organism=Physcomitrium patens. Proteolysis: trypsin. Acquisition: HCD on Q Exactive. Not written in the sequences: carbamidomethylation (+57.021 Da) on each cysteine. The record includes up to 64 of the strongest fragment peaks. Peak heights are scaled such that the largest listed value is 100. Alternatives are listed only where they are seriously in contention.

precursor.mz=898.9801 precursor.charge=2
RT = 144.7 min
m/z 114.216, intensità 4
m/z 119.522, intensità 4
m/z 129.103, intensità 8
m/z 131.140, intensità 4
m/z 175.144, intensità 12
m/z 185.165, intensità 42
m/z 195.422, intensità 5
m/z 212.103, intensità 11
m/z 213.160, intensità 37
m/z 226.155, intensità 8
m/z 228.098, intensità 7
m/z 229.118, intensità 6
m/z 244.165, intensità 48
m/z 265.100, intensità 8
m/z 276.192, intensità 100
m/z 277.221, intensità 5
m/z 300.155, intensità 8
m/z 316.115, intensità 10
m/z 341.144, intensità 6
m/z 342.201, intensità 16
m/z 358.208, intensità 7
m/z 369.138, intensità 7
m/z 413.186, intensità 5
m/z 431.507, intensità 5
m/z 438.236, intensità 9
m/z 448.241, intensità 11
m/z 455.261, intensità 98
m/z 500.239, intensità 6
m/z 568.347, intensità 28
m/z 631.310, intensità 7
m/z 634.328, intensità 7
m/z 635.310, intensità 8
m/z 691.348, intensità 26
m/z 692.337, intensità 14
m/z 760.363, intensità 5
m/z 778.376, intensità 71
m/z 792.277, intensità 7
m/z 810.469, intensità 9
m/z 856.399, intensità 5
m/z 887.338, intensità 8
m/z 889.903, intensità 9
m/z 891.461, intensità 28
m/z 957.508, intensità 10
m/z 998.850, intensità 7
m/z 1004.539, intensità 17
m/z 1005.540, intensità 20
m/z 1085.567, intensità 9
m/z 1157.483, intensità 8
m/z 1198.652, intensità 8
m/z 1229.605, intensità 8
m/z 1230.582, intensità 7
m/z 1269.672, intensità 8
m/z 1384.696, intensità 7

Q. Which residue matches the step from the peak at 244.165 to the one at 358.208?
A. A residue mass of 114.043, that of asparagine (N), matches the observed gap of 114.043.

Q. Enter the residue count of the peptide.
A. Length: 16 residues.

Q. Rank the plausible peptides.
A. LVEADALQM(ox)EIIPNPK
Conf.: 99%

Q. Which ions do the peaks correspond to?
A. y2 = 244.17 | y3 = 358.21 | y4 = 455.26 | y5 = 568.35 | y7 = 810.47 | y8 = 957.51 | y9 = 1085.57 | y10 = 1198.65 | y11 = 1269.67 | y12 = 1384.70 | b2 = 213.16 | b3 = 342.20 | b11 = 1229.61 | y1-18 = 129.10 | y2-18 = 226.16 | y4-17 = 438.24 | a2 = 185.17 | PN internal = 212.10 | VE internal = 229.12 | VEA internal = 300.16 | EAD internal = 316.12

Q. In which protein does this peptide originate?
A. UTP--glucose-1-phosphate uridylyltransferase (LOC112290168, A0A2K1L6A2), residues 316 to 331 (shared; other genes: 1).